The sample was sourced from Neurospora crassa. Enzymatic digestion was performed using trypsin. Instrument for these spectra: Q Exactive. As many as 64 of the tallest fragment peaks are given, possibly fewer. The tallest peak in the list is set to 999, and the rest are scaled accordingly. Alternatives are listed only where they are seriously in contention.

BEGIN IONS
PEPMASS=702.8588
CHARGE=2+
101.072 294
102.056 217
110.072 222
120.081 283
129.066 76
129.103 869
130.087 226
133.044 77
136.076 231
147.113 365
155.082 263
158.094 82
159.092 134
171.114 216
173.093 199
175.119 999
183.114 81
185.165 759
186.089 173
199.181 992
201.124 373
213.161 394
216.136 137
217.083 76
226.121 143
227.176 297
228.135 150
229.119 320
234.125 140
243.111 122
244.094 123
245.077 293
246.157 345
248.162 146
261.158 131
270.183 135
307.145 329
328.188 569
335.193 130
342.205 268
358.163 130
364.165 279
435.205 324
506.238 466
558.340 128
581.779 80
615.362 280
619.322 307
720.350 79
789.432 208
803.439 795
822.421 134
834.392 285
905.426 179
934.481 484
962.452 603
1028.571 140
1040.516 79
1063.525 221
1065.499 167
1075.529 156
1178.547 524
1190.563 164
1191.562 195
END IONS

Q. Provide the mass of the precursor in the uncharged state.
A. Neutral mass: 1403.703 Da; formula: (m/z − 1.00728) × 2.

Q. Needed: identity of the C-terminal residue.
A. It is arginine (R).

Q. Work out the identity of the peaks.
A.
- 175.119: y1 +R
- 558.340: y5
- 615.362: y6 +G
- 803.439: y8 +TS
- 934.481: y9 +M
- 1063.525: y10 +E
- 1178.547: y11 +D
- 227.176: b2 +LL
- 342.205: b3 +D
- 158.094: y1-17
- 199.181: a2
- 243.111: GGQ internal
- 358.163: LDE internal
- 101.072: imm(Q)
- 102.056: imm(E)

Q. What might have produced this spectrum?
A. LLDEMTSGGQVVR 99%